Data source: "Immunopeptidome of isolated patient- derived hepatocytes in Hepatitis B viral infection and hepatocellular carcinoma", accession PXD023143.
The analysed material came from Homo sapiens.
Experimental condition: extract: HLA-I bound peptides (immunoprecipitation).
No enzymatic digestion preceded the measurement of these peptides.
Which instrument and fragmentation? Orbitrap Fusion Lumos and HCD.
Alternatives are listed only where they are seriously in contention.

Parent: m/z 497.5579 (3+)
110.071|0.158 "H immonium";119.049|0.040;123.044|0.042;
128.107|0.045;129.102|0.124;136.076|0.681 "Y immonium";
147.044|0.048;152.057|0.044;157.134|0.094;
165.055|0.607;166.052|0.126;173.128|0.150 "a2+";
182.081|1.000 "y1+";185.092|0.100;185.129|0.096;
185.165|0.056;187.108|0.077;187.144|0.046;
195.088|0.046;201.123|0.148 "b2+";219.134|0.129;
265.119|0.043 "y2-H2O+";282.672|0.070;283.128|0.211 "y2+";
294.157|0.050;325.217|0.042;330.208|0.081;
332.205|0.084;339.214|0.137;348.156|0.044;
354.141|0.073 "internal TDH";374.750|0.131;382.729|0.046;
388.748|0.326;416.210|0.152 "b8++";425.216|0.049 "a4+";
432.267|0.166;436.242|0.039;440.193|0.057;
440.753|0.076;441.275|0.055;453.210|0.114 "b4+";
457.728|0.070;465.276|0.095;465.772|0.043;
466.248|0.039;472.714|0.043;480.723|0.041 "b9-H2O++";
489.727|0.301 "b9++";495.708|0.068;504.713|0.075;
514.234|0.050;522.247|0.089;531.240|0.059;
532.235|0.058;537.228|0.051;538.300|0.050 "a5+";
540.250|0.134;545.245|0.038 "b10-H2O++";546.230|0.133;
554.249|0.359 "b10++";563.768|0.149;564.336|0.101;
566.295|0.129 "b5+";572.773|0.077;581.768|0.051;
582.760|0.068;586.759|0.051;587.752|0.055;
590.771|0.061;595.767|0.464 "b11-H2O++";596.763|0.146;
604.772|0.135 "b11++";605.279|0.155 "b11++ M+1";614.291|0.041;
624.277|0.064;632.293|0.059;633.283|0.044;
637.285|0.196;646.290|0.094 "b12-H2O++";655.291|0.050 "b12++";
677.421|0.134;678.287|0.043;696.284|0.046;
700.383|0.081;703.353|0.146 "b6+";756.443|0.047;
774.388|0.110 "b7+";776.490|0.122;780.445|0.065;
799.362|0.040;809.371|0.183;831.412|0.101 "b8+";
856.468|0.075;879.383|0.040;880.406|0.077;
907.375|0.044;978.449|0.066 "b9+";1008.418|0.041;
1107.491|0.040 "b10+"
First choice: VTDHIHAGM(ox)ETTY
Chance of being right: 99%
Modified residues: oxidation on M9; Formula: C63H95N17O23S; Theoretical neutral mass: 1489.6507 Da; Explained intensity: 44%; Measured neutral mass: 1489.652 Da